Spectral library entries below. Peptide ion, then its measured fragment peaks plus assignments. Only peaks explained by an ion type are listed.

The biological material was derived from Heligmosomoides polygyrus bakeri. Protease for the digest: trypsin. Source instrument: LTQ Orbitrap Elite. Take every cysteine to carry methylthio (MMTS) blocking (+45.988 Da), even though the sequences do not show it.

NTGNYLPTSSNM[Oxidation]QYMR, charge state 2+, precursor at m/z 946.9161
#1 136.075 2.3 = imm(Y)
#2 175.118 2.5 = y1
#3 188.103 2.9 = a2
#4 216.098 9.2 = b2
#5 250.118 1.1 = int NY-28
#6 273.119 4.3 = b3
#7 278.113 1.7 = int NY
#8 335.137 7.3 = int GNY
#9 359.168 1.9 = a4
#10 370.135 3.9 = b4-17
#11 387.162 11.4 = b4
#12 436.182 3.3 = int TGNY
#13 448.221 1.6 = int GNYL
#14 469.218 1.4 = y3
#15 522.230 7.0 = a5
#16 533.198 10.5 = b5-17
#17 550.225 21.1 = b5
#18 615.766 9.0 = y10(2+)
#19 635.315 7.2 = a6
#20 663.308 11.5 = b6
#21 672.306 4.0 = y11(2+)
#22 858.361 2.0 = y6
#23 938.403 3.4 = prec-17(2+)
#24 1032.423 3.9 = y8
#25 1133.466 3.5 = y9
#26 1166.523 34.3 = y10-64
#27 1212.510 4.0 = y10-18
#28 1230.522 100.0 = y10
#29 1279.607 4.8 = y11-64
#30 1343.605 14.2 = y11
#31 1506.665 4.3 = y12
Confidence: probable, 90%
Alternative assignments: NTGNYLPTSSNMQYM[Oxidation]R - unlikely, 10%

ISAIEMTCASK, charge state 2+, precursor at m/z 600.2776
#1 157.133 16.0 = int AI-28
#2 183.112 29.6 = b2-18
#3 185.128 10.5 = int AI
#4 201.123 31.0 = b2
#5 215.138 5.4 = int IE-28
#6 234.144 7.5 = y2
#7 243.135 8.7 = int IE
#8 254.149 56.0 = b3-18
#9 272.158 25.4 = b3
#10 305.182 8.1 = y3
#11 314.169 4.5 = int AIE
#12 357.249 10.9 = a4
#13 385.243 4.1 = b4
#14 401.204 6.4 = int SAIE
#15 454.175 15.3 = y4
#16 464.704 6.2 = y8(2+)
#17 555.227 18.2 = y5
#18 686.267 38.3 = y6
#19 797.297 10.8 = y7-18
#20 815.309 100.0 = y7
#21 928.393 48.0 = y8
#22 999.430 63.9 = y9
#23 1086.461 82.8 = y10
Confidence: confident, 99%

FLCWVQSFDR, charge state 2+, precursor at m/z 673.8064
#1 101.070 1.9 = imm(Q)
#2 120.080 39.1 = imm(F)
#3 159.091 8.4 = imm(W)
#4 175.118 13.9 = y1
#5 273.118 1.4 = y2-17
#6 286.156 1.6 = int WV
#7 290.145 2.2 = y2
#8 308.089 11.4 = int CW-28
#9 336.083 15.8 = int CW
#10 410.157 13.9 = b3
#11 435.153 4.2 = int CWV
#12 437.217 3.2 = y3
#13 524.247 16.8 = y4
#14 568.241 5.7 = a4
#15 596.238 3.0 = b4
#16 635.279 6.1 = y5-17
#17 652.305 44.6 = y5
#18 751.373 51.3 = y6
#19 937.453 39.7 = y7
#20 1086.447 100.0 = y8
#21 1199.534 7.6 = y9
Confidence: confident, 99%